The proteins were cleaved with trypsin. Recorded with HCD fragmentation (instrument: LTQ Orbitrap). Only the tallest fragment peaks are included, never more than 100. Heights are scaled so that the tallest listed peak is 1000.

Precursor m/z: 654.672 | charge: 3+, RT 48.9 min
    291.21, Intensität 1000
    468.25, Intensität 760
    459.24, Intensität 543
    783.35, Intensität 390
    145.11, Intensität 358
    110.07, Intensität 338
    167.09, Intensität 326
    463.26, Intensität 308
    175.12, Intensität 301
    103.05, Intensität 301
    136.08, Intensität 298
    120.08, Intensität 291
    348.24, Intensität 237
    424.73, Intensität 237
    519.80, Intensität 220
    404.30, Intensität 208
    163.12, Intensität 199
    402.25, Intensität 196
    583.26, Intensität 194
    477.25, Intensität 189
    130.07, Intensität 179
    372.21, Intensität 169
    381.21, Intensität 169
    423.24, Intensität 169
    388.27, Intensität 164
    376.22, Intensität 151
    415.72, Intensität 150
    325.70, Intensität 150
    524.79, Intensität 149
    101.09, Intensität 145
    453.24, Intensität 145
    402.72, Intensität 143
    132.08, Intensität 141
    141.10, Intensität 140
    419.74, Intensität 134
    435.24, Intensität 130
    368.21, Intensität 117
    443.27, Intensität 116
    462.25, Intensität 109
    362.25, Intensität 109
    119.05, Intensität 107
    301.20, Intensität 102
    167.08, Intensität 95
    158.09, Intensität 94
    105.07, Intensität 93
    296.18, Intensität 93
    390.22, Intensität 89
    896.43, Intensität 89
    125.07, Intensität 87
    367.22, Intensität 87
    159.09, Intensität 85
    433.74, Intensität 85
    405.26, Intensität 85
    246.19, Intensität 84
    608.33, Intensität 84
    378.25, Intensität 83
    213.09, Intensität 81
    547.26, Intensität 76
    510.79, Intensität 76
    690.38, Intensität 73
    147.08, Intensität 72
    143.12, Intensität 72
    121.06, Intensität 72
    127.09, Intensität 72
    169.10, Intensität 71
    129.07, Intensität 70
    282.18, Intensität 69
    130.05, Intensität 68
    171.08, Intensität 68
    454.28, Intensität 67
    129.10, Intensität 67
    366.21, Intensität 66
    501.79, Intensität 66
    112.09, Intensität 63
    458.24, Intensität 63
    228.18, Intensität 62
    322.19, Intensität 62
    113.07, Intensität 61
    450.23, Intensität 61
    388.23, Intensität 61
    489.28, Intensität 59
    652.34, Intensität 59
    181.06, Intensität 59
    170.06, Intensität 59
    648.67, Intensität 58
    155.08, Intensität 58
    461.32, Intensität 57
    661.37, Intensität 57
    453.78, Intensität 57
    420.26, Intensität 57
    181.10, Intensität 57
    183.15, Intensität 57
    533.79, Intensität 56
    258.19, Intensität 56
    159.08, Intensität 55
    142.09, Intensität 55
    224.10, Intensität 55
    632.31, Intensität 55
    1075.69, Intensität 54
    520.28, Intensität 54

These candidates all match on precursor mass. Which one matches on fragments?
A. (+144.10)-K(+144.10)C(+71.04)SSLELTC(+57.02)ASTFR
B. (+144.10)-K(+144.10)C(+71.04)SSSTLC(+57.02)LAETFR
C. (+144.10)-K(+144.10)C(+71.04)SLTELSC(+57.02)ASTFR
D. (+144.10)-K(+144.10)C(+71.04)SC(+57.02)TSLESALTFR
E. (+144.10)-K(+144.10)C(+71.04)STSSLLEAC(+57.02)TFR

Candidate E. Match counts for b and y ions: 4 for A, 7 for B, 4 for C, 4 for D and 12 for E.

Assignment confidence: 0.90
Marked peaks:
468.25	b6-H2O++
783.35	y6
145.11	intact tag
175.12	y1
120.08	Imm-F
424.73	b5-H2O++
583.26	y4
477.25	b6++
381.21	b4-H2O++
423.24	y3
524.79	b7-H2O++
158.09	y1-NH3
296.18	b2++
390.22	b4++
896.43	y7
433.74	b5++
690.38	b10++
112.09	Imm-R-NH3
322.19	y2
648.67	parent-H2O+++
661.37	b3-NH3
533.79	b7++